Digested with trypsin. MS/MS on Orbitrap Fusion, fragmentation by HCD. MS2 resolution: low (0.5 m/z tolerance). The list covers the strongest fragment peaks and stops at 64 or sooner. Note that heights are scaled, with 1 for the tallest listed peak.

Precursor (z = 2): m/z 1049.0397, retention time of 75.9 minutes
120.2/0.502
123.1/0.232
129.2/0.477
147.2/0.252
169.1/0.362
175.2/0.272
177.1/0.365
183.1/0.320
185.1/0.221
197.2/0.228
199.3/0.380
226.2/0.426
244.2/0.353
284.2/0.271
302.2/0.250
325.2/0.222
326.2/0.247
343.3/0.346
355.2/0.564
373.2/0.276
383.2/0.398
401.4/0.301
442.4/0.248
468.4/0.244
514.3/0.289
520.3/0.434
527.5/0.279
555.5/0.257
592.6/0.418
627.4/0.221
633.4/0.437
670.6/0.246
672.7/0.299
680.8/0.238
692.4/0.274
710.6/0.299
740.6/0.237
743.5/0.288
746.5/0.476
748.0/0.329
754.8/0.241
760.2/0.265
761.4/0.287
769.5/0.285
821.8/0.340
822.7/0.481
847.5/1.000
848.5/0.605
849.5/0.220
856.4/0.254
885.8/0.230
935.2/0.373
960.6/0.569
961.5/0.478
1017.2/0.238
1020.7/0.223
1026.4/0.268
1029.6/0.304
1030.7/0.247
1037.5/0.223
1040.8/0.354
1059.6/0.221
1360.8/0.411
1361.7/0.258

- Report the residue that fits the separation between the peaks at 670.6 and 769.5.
  Subtraction gives 98.9, which matches the residue mass of valine (V) (99.1).

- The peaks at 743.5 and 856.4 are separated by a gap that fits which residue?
  The gap is 112.9, which matches leucine or isoleucine (L/I), residue mass 113.1.

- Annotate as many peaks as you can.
  147.2 (y1 +K), 743.5 (y6), 856.4 (y7 +L), 1026.4 (y9 +GI), 244.2 (b2 +DK), 343.3 (b3 +V), 442.4 (b4 +V), 555.5 (b5 +L), 670.6 (b6 +D), 769.5 (b7 +V), 129.2 (y1-H2O), 226.2 (b2-H2O), 325.2 (b3-H2O), 326.2 (b3-NH3), 120.2 (Imm-F)

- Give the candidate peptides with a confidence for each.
  DKVVLDVGSGTGILC[Carbamidomethyl]M[Oxidation]FAAK, very strong

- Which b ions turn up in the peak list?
  b2, b3, b4, b5, b6 and b7.

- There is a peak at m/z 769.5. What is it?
  For m/z 769.5, the assignment is b7: the first 7 residues (DKVVLDV), charge 1+.

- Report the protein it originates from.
  Protein arginine N-methyltransferase 1 (PRMT1, Q99873), residues 89 to 108.

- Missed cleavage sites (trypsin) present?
  1 in total, after K2.